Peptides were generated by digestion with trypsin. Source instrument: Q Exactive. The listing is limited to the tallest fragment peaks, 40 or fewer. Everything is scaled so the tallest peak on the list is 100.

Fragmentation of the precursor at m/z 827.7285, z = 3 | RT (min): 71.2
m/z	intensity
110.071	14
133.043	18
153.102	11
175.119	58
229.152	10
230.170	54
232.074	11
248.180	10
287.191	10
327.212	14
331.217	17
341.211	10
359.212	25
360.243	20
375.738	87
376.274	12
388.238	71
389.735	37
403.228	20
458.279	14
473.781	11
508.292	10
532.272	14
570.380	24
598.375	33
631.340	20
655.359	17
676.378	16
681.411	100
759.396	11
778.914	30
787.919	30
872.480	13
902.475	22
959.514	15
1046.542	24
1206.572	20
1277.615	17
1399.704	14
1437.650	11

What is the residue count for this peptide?
Its length is 20 residues.

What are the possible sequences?
[+229.1629]-GTPLT[+79.9663]PPAC[+57.0215]AC[+57.0215]SSLQVEVER
ID confidence: 0.99

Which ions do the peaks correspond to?
133.04,imm(C(cam))
175.12,y1
230.17,cleaved tag
232.07,internal AC[+57.0215]
287.19,b1
360.24,a2
388.24,b2
403.23,y3
532.27,y4
570.38,a4
598.38,b4
631.34,y5
681.41,b5-H3PO4
759.40,y6
872.48,y7
959.51,y8
1046.54,y9
1206.57,y10
1277.62,y11
1437.65,y12

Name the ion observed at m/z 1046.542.
mz=1046.542; ion=y9; description=the last 9 residues (SSLQVEVER), charge 1+